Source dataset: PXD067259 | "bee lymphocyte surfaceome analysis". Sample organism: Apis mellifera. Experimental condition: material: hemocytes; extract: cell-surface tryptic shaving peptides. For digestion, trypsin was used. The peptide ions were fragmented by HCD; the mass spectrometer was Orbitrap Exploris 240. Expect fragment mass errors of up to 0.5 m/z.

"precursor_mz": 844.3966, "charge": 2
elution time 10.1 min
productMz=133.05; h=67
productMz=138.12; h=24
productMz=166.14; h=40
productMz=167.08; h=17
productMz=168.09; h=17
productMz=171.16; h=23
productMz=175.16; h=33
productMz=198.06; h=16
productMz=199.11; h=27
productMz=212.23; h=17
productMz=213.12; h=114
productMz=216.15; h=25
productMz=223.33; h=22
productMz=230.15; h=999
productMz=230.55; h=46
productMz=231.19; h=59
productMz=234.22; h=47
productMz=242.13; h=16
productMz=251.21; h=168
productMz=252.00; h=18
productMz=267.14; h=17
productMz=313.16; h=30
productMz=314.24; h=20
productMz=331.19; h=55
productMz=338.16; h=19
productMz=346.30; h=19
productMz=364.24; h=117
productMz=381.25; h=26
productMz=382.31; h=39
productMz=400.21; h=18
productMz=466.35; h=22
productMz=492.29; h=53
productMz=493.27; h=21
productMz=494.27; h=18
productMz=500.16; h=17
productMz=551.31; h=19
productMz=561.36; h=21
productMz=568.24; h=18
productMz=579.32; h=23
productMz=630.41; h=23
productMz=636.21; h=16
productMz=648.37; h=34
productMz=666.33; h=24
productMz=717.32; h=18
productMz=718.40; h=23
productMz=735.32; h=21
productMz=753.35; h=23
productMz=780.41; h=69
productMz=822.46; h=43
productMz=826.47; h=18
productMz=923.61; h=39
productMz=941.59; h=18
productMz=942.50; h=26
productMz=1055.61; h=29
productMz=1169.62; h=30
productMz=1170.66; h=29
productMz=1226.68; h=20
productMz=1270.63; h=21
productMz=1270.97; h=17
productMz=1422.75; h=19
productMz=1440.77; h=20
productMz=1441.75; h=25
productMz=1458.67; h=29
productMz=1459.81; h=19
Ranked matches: {"IHLQSSSSTNNTSTPN": "very strong, 99%"}
Intensity explained: 68%
Cleavages seen: 12 of 15
Protein match: Uncharacterized protein DDB_G0283697 isoform X1 (LOC725524, A0A7M7L7Z4)
Organism: Apis mellifera
Observed mass: 1686.779 Da
Order taken from the database: I1-H2, S8-N10
Ion assignments:
133.05	y1
213.12	y2-NH3
223.33	a2
230.15	y2
251.21	b2
313.16	y3-H2O
331.19	y3
346.30	b3-H2O
364.24	b3
492.29	b4
493.27	b4 M+1
561.36	b5-H2O
579.32	b5
648.37	b6-H2O
666.33	b6
735.32	b7-H2O
753.35	b7
822.46	b8-H2O
923.61	b9-H2O
1055.61	b10
1169.62	b11
1270.63	b12
1441.75	b14-NH3
1458.67	b14
1459.81	b14 M+1